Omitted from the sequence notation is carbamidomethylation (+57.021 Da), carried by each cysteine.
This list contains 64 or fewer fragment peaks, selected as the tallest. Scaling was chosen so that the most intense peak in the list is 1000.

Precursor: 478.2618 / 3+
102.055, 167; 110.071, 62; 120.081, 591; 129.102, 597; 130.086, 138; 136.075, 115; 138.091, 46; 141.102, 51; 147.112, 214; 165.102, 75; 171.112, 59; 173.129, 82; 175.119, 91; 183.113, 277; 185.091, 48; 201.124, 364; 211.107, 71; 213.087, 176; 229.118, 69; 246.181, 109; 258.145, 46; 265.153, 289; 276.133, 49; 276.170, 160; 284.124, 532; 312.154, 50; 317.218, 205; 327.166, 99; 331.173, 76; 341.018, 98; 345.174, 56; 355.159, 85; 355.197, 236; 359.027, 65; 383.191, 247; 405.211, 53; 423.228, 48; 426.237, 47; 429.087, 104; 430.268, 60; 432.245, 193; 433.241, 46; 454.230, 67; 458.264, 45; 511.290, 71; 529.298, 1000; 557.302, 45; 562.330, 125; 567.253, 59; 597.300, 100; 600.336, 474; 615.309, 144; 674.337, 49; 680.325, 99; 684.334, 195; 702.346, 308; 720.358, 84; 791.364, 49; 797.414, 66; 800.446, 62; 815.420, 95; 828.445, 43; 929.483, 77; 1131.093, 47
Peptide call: EVFKESIAPDAVK (0.99)
Modifications: none | Formula: C65H105N15O21 | Monoisotopic mass: 1431.7609 Da | Intensity explained: 71% | Bonds covered: 9 of 12 | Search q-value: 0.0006 | Protein: Trigger factor (tig, E6MEG9) | Position in protein: 342-354 | Taxon: Pseudoramibacter alactolyticus | Precursor neutral mass: 1431.764 Da | Order not fixed by the main ion series: E1-V2, F3-E5
Matched peaks:
102.055, 167 <a1>; 110.071, 62 <?>; 120.081, 591 <immonium F>; 129.102, 597 <y1-H2O>; 130.086, 138 <y1-NH3>; 136.075, 115 <?>; 138.091, 46 <?>; 141.102, 51 <?>; 147.112, 214 <y1>; 165.102, 75 <?>; 171.112, 59 <internal-AV>; 173.129, 82 <?>; 175.119, 91 <?>; 183.113, 277 <?>; 185.091, 48 <internal-PD-CO>; 201.124, 364 <a2>; 211.107, 71 <b2-H2O>; 213.087, 176 <internal-PD>; 229.118, 69 <b2>; 246.181, 109 <y2>; 258.145, 46 <internal-KE>; 265.153, 289 <y5^2>; 276.133, 49 <?>; 276.170, 160 <internal-FK>; 284.124, 532 <internal-APD>; 312.154, 50 <?>; 317.218, 205 <y3>; 327.166, 99 <internal-KES-H2O>; 331.173, 76 <?>; 341.018, 98 <?>; 345.174, 56 <internal-KES>; 355.159, 85 <internal-APDA>; 355.197, 236 <?>; 359.027, 65 <?>; 383.191, 247 <internal-PDAV>; 405.211, 53 <internal-FKE>; 423.228, 48 <?>; 426.237, 47 <?>; 429.087, 104 <?>; 430.268, 60 <?>; 432.245, 193 <y4>; 433.241, 46 <?>; 454.230, 67 <?>; 458.264, 45 <?>; 511.290, 71 <y5-H2O>; 529.298, 1000 <y5>; 557.302, 45 <?>; 562.330, 125 <?>; 567.253, 59 <?>; 597.300, 100 <?>; 600.336, 474 <y6>; 615.309, 144 <b5-H2O>; 674.337, 49 <?>; 680.325, 99 <?>; 684.334, 195 <?>; 702.346, 308 <b6-H2O>; 720.358, 84 <b6>; 791.364, 49 <?>; 797.414, 66 <?>; 800.446, 62 <y8>; 815.420, 95 <b7-H2O>; 828.445, 43 <?>; 929.483, 77 <?>; 1131.093, 47 <?>

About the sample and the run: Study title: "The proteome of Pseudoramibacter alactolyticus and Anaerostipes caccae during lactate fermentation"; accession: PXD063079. Species in the dataset: Anaerostipes caccae and Pseudoramibacter alactolyticus. Sample conditions: material: cells; time: mid-exponential phase. Cleavage enzyme: trypsin. Note that the data were acquired on Q Exactive with HCD fragmentation.